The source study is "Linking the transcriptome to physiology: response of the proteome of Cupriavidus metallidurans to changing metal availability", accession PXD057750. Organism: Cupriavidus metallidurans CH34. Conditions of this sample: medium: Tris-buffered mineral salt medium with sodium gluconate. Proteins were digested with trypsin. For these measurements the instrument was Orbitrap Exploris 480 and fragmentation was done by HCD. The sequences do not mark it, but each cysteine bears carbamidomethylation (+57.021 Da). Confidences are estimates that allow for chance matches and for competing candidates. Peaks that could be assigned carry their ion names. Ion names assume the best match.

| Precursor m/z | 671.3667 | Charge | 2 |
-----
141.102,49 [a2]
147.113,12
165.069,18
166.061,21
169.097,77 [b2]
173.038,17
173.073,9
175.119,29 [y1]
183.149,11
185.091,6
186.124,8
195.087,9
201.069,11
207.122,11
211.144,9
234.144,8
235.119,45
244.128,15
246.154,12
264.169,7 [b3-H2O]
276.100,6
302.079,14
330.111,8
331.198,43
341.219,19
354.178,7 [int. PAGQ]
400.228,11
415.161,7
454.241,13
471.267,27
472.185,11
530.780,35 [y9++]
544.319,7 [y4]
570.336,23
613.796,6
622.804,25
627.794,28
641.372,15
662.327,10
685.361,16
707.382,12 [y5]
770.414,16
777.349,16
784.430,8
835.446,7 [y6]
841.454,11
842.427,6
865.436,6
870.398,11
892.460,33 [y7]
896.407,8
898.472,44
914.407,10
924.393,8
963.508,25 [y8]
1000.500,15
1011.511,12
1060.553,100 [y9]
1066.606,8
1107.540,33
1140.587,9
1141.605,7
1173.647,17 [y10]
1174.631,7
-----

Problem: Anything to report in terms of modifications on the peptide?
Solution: No, nothing to report.

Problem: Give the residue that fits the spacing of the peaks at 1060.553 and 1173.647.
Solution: The spacing comes out at 113.094. That corresponds to leucine or isoleucine (L/I), residue mass 113.084.

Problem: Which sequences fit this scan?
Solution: APLPAGQYQQIR
Est. probability: 0.99
Alternatives: none in contention
Probably co-isolated: MAELGAEAVPAQR [z=2] - y4 471.267, y5 570.336, y6 641.372, y7 770.414, y8 841.454, y9 898.472